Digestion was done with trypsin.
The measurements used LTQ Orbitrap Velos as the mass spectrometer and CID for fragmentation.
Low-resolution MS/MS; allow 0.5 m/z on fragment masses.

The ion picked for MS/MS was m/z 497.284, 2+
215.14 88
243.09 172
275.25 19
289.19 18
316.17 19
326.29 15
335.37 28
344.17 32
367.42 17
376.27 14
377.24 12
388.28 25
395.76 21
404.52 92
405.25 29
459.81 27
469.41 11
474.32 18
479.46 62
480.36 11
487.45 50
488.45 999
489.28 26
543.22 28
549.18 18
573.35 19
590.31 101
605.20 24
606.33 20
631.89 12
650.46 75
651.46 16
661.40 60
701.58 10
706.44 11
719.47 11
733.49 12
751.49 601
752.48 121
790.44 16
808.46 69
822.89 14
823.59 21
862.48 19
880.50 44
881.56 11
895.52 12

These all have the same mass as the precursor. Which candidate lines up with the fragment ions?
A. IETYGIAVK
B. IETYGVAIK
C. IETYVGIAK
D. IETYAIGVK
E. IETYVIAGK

Option E. Matched b and y fragment ions: 7 for A, 7 for B, 9 for C, 7 for D and 12 for E.

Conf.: 0.99
Marked peaks: a2+ (215.14), b2+ (243.09), b3+ (344.17), y4+ (388.28), y5+ (487.45), p-H2O++ (488.45), b5+ (606.33), y6+ (650.46), y6+ M+1 (651.46), y7+ (751.49), y7+ M+1 (752.48), y8+ (880.50), y8+ M+1 (881.56)